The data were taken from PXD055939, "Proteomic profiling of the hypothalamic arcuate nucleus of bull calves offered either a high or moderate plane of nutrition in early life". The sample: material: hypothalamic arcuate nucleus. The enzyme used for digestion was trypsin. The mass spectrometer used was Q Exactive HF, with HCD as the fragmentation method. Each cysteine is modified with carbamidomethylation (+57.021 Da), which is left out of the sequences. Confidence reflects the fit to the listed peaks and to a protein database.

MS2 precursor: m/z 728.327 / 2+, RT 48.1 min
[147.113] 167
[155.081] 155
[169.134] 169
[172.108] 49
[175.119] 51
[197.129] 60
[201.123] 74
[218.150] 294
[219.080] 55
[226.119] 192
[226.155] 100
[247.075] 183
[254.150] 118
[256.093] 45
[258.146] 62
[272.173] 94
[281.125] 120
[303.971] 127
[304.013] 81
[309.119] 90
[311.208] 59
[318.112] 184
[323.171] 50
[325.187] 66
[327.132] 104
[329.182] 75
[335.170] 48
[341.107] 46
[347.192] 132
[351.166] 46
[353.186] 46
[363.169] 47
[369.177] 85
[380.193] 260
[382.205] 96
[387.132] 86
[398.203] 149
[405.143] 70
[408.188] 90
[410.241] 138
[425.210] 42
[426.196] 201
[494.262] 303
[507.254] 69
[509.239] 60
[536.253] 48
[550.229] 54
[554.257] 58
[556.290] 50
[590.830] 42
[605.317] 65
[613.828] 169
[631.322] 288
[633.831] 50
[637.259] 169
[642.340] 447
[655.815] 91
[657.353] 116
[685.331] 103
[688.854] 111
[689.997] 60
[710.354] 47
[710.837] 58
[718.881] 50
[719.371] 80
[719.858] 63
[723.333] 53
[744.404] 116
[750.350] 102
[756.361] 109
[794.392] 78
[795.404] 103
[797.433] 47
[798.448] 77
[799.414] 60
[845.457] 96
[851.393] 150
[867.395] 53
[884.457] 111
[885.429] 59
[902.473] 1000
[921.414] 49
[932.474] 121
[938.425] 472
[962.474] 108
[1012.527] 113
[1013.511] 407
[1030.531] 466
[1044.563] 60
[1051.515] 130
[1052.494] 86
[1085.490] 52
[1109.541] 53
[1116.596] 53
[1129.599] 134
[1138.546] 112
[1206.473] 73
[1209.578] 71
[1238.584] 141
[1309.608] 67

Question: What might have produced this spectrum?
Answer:
* MDASLSTLSNCEK | 99%

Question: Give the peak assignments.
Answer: 147.113 y1, 550.229 y4, 637.259 y5, 750.350 y6, 851.393 y7, 426.196 y7++, 938.425 y8, 1051.515 y9, 1138.546 y10, 1209.578 y11, 247.075 b2, 318.112 b3, 405.143 b4, 258.146 y2-H2O, 387.132 b4-H2O, 219.080 a2

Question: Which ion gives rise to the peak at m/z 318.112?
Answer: m/z 318.112 = b3; the first 3 residues (MDA), charge 1+.